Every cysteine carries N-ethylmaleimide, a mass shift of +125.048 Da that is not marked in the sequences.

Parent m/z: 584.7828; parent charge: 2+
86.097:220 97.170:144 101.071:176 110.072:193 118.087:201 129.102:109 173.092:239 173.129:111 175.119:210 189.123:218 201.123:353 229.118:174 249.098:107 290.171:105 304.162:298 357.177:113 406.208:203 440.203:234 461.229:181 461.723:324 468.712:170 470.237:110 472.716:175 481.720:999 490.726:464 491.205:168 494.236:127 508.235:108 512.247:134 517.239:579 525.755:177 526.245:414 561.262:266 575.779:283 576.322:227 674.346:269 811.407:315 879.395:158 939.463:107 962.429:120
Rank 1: LSSHSHTETAV [high]
Explained intensity: 56%; Measured neutral mass: 1167.551 Da; Order taken from the database: L1-S2, S3-S5, H6-E8
Peak annotations: 481.720 (b9-H2O^2+), 517.239 (b10-H2O^2+), 490.726 (b9^2+), 526.245 (b10^2+), 201.123 (b2), 575.779 (prec-H2O^2+), 173.092 (internal TA), 440.203 (b8^2+), 86.097 (immonium L/I), 189.123 (y2), 118.087 (y1), 110.072 (immonium H), 879.395 (b8), 512.247 (b5), 494.236 (b5-H2O), 962.429 (b9-H2O), 173.129 (a2), 290.171 (y3)
Probable co-eluting peptide: VEQHLQEER (2+, m/z 584.29): 175.119 (y1), 229.118 (b2), 304.162 (y2), 357.177 (b3), 561.262 (y4), 674.346 (y5), 811.407 (y6), 939.463 (y7)

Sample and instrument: The sample was sourced from Drosophila melanogaster. Digestion enzyme: trypsin. Tandem mass spectra were obtained on Q Exactive Plus by means of HCD fragmentation.